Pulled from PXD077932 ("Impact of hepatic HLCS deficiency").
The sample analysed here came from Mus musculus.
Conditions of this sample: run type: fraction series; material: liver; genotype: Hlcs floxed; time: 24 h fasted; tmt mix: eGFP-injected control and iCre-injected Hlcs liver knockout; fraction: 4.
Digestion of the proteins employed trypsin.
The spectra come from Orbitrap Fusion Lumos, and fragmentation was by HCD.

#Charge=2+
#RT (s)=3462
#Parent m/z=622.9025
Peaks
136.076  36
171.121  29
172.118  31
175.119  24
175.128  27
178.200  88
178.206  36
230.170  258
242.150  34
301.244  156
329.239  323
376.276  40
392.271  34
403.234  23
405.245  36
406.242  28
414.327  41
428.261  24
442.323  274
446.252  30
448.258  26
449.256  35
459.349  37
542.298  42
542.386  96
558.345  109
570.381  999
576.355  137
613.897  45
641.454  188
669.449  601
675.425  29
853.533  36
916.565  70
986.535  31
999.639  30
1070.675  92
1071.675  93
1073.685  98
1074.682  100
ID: [TMT6plex]-VIQVP[Oxidation]SK[TMT6plex] (0.70)
Neutral mass: 1243.790 Da
Peak labels: 376.276 y1; 576.355 y3; 675.425 y4; 916.565 y6; 329.239 b1; 442.323 b2; 570.381 b3; 669.449 b4; 558.345 y3-H2O; 301.244 a1; 414.327 a2; 542.386 a3; 641.454 a4; 613.897 precursor-H2O^2; 242.150 internal IQ; 230.170 intact tag